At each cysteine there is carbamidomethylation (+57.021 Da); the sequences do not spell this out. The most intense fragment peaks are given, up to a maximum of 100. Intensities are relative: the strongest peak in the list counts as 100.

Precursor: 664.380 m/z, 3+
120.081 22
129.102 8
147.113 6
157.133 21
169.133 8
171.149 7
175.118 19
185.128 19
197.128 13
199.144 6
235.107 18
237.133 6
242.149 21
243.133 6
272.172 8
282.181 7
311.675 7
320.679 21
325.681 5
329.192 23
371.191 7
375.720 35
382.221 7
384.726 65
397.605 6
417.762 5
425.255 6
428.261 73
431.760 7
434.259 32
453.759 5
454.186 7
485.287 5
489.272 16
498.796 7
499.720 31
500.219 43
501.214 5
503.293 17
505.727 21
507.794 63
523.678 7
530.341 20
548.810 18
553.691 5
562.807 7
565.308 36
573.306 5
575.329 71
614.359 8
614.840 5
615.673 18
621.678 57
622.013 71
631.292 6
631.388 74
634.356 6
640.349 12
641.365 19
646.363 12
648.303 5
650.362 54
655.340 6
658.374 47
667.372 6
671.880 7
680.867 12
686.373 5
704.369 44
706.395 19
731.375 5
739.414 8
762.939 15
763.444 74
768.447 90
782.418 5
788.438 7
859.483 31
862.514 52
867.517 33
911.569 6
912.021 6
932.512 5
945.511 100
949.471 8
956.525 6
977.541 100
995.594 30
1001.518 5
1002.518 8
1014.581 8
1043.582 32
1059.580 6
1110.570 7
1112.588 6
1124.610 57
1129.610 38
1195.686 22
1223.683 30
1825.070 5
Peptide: APIRPDIVN[+0.9840]FVHTNLRK
Conf.: 0.99
PTMs: deamidation on N9 | Formula: C90H147N27O24 | Calculated mass: 1990.1112 Da | Matched intensity: 49% | Bonds covered: 11 of 16 | Taxon: Homo sapiens | Measured neutral mass: 1990.118 Da | Order not fixed by the main ion series: A1-P2, R4-D6, N14-R16
What each peak is: Imm-F at 120.081; y1-H2O at 129.102; y1 at 147.113; internal VH at 237.133; b3 at 282.181; b6(2+) at 325.681; y6-H2O(2+) at 375.720; b7(2+) at 382.221; y6(2+) at 384.726; y7-H2O(2+) at 425.255; b8(2+) at 431.760; y7(2+) at 434.259; b9(2+) at 489.272; y8-H2O(2+) at 498.796; y8(2+) at 507.794; y4 at 530.341; b10(2+) at 562.807; y9(2+) at 565.308; y5-NH3 at 614.359; y10(2+) at 614.840; y5 at 631.388; b6 at 650.362; parent-H2O(3+) at 658.374; b12(2+) at 680.867; b7 at 763.444; y6 at 768.447; b8 at 862.514; y7 at 867.517; y15(2+) at 912.021; b9 at 977.541; y8 at 1014.581; y9-NH3 at 1112.588; b10 at 1124.610; y9 at 1129.610; a11 at 1195.686; b11 at 1223.683

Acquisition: organism=Homo sapiens. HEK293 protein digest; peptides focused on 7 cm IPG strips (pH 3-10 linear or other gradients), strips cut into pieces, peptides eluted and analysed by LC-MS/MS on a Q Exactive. Sample conditions: run type: fraction series; strain: HEK293; material: cells; fraction: 21. The digest was prepared with trypsin. Fragmentation mode: HCD.